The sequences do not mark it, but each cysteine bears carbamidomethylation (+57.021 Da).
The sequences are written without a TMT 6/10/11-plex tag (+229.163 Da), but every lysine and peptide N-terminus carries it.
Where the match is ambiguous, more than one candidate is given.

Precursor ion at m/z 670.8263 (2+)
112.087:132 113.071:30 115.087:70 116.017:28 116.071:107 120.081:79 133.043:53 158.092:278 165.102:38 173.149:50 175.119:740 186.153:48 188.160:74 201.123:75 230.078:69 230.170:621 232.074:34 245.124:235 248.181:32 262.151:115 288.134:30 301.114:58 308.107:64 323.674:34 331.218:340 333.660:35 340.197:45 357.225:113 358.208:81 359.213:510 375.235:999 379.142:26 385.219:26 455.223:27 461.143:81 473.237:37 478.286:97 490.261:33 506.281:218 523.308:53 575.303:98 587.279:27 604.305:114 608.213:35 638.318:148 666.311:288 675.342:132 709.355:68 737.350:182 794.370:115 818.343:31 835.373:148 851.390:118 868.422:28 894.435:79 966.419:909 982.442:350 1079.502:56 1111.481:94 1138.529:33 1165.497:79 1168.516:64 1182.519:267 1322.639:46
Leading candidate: EFCAGGDLSR [99%]
Mods: only the fixed ones
Chemical formula: C53[13C]4H90N15[15N]O19S
Calculated mass: 1339.6393 Da
Bonds covered: 9 of 9
Source protein: Serine/threonine-protein kinase ULK3 (ULK3, Q6PHR2)
Species: Homo sapiens
Measured neutral mass: 1339.638 Da
Peptide ends: one end was not made by the enzyme
Peak labels:
375.235: y3
966.419: b7
175.119: y1
230.170: intact tag
359.213: b1
982.442: y9
331.218: a1
666.311: b3
158.092: y1-NH3
245.124: y2-NH3
506.281: b2
737.350: b4
835.373: y8
638.318: a3
112.087: imm R-NH3
675.342: y7
851.390: b6
794.370: b5
262.151: y2
604.305: y6
357.225: y3-H2O
478.286: a2
358.208: y3-NH3
120.081: imm F
201.123: internal LS
230.078: internal GGD
709.355: a4
308.107: internal FC
301.114: internal AGGD
1079.502: b8
133.043: imm C(cam)
473.237: y4-NH3
232.074: internal CA
490.261: y4
818.343: y8-NH3
587.279: y6-NH3
379.142: internal FCA

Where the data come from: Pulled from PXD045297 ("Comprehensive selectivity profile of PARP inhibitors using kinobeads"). Taxonomy: Homo sapiens. Conditions of this sample: material: lysate mix of HEK293, K-562, HepG2 cells and placenta; method: kinobeads pull-down, TMT labelled. The digesting enzyme was trypsin.